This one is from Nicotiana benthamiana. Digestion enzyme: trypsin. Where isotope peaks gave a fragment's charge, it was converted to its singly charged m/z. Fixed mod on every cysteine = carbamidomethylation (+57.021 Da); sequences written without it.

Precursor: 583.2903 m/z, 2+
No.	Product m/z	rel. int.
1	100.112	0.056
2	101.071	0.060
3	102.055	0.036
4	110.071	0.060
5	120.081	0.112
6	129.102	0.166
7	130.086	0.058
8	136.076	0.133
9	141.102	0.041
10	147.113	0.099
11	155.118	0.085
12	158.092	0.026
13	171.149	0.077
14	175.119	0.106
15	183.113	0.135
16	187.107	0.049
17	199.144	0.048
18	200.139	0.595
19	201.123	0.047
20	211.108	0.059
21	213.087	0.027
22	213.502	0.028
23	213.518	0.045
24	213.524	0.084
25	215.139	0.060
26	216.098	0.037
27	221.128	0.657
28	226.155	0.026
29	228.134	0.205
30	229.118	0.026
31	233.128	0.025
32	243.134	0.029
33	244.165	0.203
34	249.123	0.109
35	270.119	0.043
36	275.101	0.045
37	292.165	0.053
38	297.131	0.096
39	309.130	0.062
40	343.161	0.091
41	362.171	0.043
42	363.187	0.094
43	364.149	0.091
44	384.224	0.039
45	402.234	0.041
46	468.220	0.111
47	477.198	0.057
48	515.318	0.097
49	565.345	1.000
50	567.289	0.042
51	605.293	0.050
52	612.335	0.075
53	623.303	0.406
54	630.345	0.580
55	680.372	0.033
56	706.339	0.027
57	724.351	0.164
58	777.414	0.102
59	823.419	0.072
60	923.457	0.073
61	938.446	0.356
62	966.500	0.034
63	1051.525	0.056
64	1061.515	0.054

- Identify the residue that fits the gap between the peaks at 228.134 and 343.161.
  Observed difference: 115.027. Matching residue: aspartate (D). Residue mass: 115.027.

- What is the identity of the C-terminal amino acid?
  K = lysine.

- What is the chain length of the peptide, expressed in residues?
  Residues: 10.

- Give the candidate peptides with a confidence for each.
  NLDVTPYTDK
Confidence: 99%

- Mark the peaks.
  y1: 147.11
y3: 363.19
y5: 623.30
y6: 724.35
y7: 823.42
y8: 938.45
y9: 1051.53
b2: 228.13
b3: 343.16
y1-H2O: 129.10
y1-NH3: 130.09
y5-H2O: 605.29
y6-H2O: 706.34
b2-NH3: 211.11
a2: 200.14
int(TPY): 362.17
int(PYTD): 477.20
Imm-Y: 136.08

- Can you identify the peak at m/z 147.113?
  The ion observed at m/z 147.113 is y1. It represents the last residue (K), charge 1+.

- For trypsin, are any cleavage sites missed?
  No site was missed.